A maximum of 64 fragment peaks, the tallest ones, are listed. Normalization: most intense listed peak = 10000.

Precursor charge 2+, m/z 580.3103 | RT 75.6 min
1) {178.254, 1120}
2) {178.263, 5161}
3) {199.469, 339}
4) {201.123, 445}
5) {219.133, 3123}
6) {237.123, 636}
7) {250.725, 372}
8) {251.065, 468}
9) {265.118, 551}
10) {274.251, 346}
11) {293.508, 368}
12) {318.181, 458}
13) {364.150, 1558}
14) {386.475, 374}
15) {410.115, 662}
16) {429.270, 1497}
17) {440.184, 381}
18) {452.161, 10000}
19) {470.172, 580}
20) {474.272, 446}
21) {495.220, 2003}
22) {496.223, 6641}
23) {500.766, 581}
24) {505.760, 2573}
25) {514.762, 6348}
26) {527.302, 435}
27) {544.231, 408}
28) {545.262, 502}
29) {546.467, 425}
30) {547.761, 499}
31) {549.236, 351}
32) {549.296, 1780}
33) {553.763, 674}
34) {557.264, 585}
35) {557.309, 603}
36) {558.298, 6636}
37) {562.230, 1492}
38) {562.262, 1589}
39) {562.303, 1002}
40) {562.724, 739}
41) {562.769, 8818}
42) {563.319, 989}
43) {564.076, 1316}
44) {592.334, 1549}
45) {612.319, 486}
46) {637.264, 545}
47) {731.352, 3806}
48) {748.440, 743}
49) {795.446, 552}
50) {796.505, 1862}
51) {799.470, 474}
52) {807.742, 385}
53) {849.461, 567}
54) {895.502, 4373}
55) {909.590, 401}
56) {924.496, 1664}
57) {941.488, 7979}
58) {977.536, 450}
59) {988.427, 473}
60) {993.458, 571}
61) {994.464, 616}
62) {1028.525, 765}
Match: YTFRYPLSL
Chance of being right: 99%
Modified residues: none
Molecular formula: C57H82N12O14
Share of listed intensity explained: 33%
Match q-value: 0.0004
Protein match: Stromelysin-3 (MMP11, P24347)
Location: 237-245
Organism: Homo sapiens
Observed mass: 1158.606 Da
Order not fixed by the main ion series: Y1-T2, P6-L7
Ions assigned:
| m/z | ion |
|---|---|
| 219.133 | y2 |
| 429.270 | y4 |
| 592.334 | y5 |
| 748.440 | y6 |
| 895.502 | y7 |
| 265.118 | b2 |
| 731.352 | b5 |
| 941.488 | b7 |
| 1028.525 | b8 |
| 514.762 | b8(2+) |
| 201.123 | y2-18 |
| 505.760 | b8-18(2+) |
| 237.123 | a2 |

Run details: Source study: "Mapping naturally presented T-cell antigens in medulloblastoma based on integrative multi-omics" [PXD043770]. Species: Homo sapiens. Immunopeptidomics atlas of medulloblastoma: HLA class I and class II peptides were immunoprecipitated from tumors of patients and sequenced by LC-MS/MS to find tumor-associated antigens, compared against a benign immunopeptidome database and integrated with transcriptomic and epigenetic data. Each tumor gives HLA class I and, for some, class II eluates, often with repeated injections. The sample: material: brain tumor tissue; clinical group: medulloblastoma; extract: HLA class I immunoprecipitation (W6/32). Measurement was carried out with no protease digestion. The instrument in this experiment was Orbitrap Fusion Lumos; ions were fragmented by CID.